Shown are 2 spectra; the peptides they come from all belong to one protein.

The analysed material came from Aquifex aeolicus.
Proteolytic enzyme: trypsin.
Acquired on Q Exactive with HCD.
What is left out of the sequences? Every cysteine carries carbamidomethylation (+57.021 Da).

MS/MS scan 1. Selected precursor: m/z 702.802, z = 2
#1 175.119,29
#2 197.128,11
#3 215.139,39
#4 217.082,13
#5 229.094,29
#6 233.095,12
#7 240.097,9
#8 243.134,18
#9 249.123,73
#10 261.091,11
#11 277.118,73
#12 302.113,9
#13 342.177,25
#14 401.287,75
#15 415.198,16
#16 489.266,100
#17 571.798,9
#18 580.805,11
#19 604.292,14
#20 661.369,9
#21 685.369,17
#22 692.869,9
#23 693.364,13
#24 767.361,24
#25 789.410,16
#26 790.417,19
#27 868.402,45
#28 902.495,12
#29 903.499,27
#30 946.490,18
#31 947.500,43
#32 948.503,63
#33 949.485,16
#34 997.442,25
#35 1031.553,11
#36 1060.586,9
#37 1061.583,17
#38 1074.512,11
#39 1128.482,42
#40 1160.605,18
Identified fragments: 489.27 (y5), 277.12 (b2), 249.12 (a2), 868.40 (y8), 1128.48 (y10), 997.44 (y9), 767.36 (y7), 604.29 (y6)
ID: FEMETYDPSTGK
How sure: 99%

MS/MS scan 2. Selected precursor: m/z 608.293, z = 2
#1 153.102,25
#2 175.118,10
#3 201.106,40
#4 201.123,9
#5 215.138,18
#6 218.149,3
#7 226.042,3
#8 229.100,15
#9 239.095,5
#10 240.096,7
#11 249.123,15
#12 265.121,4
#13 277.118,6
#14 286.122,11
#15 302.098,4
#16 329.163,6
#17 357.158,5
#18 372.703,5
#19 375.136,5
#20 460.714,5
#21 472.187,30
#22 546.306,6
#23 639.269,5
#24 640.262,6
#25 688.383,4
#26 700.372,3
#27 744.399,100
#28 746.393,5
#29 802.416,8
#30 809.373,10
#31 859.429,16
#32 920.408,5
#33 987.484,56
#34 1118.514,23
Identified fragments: 744.40 (y7), 987.48 (y10), 201.11 (a2), 472.19 (b5), 1118.51 (y11), 859.43 (y8), 229.10 (b2), 286.12 (b3), 175.12 (y1), 546.31 (y5), 329.16 (a4), 357.16 (b4), 372.70 (y7(2+))
ID: PMGADPTGQVSR
How sure: 99%

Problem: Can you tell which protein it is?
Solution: Alkyl hydroperoxide reductase C (ahpC1, O66779).

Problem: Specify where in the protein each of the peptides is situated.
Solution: FEMETYDPSTGK (25-36), PMGADPTGQVSR (113-124).

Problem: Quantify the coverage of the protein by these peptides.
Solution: The peptides cover 24 of the 211 residues, i.e. 11%.